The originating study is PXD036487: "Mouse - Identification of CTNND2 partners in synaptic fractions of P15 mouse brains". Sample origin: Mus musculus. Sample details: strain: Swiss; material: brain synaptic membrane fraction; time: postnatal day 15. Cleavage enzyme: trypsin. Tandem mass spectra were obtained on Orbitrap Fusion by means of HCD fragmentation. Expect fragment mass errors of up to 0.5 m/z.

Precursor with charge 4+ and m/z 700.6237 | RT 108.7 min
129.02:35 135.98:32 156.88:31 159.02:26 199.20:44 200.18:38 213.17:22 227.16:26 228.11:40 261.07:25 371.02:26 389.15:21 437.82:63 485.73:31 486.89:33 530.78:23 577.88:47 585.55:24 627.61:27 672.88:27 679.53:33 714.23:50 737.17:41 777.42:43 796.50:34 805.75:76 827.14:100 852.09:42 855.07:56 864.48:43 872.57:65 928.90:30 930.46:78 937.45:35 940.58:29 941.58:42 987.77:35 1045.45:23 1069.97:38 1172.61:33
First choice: PGTDLLKLKDFEPYLEILESYSTK, probability 90%
Modified residues: none
Formula: C130H203N27O41
Mass error: +1.0 ppm
Share of listed intensity explained: 32%
Bond coverage: 7 of 23
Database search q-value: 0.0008
Protein: Sphingosine-1-phosphate lyase 1 (Sgpl1, Q8R0X7)
Location: 2-25
Organism: Mus musculus
Observed mass: 2798.466 Da
Labelled peaks: {"714.23": "y6+", "827.14": "y7+", "940.58": "y8+", "371.02": "b4+", "679.53": "b12++", "485.73": "b13+++", "577.88": "b15+++", "930.46": "b16++", "129.02": "y1-H2O+", "228.11": "a3+", "135.98": "Y immonium"}